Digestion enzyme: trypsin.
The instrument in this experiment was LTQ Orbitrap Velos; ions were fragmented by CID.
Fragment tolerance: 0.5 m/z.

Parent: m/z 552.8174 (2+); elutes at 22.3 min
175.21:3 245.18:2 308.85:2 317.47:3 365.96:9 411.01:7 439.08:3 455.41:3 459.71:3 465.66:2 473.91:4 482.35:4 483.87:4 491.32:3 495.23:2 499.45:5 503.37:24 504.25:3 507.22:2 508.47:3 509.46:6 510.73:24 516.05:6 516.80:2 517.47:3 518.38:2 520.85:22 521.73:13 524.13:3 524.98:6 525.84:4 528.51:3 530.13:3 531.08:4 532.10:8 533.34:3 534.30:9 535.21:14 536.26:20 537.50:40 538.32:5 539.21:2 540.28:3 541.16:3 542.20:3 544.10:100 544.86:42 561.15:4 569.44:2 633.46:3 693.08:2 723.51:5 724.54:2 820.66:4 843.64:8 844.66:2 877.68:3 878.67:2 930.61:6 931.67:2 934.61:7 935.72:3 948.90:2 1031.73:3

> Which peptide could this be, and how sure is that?
R(+14.02)GGPPGPPISR
Conf.: secure, 99%

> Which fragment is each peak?
y1 175.21; y2-NH3 245.18; b8^2 365.96; y4-NH3 455.41; b6 536.26; p-H2O^2 544.10; y5 569.44; b7 633.46; y7 723.51; y7 isotope 724.54; b9 843.64; b9 isotope 844.66; b10 930.61; b10 isotope 931.67; y10 934.61; y10 isotope 935.72

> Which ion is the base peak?
It is p-H2O^2 at m/z 544.10: the whole peptide after loss of water.